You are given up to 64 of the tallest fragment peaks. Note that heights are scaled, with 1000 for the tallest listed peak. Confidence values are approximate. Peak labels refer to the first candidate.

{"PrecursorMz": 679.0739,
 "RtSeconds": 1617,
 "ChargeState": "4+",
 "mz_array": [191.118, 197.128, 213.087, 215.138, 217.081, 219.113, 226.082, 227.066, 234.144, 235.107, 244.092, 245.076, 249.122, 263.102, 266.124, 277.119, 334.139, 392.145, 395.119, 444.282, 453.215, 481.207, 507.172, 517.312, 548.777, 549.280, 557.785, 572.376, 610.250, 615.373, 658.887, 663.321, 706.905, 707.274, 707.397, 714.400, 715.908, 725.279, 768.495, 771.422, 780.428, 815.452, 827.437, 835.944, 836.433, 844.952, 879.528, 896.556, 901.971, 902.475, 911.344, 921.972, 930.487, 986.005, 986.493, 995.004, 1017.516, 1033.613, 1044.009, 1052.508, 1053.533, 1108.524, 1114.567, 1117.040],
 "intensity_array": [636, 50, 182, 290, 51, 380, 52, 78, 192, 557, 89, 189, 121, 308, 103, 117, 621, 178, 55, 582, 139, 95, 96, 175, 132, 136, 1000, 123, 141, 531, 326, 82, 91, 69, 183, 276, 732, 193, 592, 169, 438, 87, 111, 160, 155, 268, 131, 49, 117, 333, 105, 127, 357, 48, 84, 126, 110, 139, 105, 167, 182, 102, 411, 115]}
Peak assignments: 234.14 = y2 +SK | 444.28 = y4 +PI | 572.38 = y5 +K | 768.50 = y7 +PV | 896.56 = y8 +Q | 1033.61 = y9 +H | 517.31 = y9++ | 615.37 = y11++ +PV | 658.89 = y12++ +S | 715.91 = y13++ +N | 780.43 = y14++ +E | 844.95 = y15++ +E | 901.97 = y16++ +N | 930.49 = y17++ +G | 995.00 = y18++ +E | 1052.51 = y19++ +D | 1117.04 = y20++ +E | 219.11 = b2 +FA | 334.14 = b3 +D | 481.21 = b4 +F | 610.25 = b5 +E | 725.28 = b6 +D | 911.34 = b8 +EG | 879.53 = y8-NH3 | 706.91 = y13-H2O++ | 707.40 = y13-NH3++ | 771.42 = y14-H2O++ | 835.94 = y15-H2O++ | 836.43 = y15-NH3++ | 921.97 = y17-NH3++ | 986.01 = y18-H2O++ | 986.49 = y18-NH3++ | 1044.01 = y19-NH3++ | 1108.52 = y20-NH3++ | 191.12 = a2 | 453.22 = a4 | 197.13 = int(PV) | 217.08 = int(ED-CO) | 226.08 = int(NE-H2O) | 227.07 = int(ED-H2O) | 235.11 = int(DF-CO) | 244.09 = int(NE) | 245.08 = int(ED) | 249.12 = int(FE-CO) | 263.10 = int(DF) | 266.12 = int(HQ) | 277.12 = int(FE) | 392.15 = int(DFE) | 507.17 = int(DFED)
Likeliest peptide: FADFEDEGNEENSPVHQPVKPISK 0.99
Theoretical neutral mass: 2712.2667 Da
Mass error: -0.1 ppm
Bond coverage: 18 of 23
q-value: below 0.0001
Protein: PWWP domain-containing protein (NEZAVI_LOCUS12642, A0A9P0HL96)
Residues: 186-209
Protein's organism: Nezara viridula
Precursor neutral mass: 2712.266 Da

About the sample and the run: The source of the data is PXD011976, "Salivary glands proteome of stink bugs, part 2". The origin of the sample is Nezara viridula. Conditions of this sample: material: salivary glands; sex and stage: mature female; extract: soluble protein extract, trypsin digest. For digestion, trypsin was used. What were the spectra measured on? Q Exactive Plus.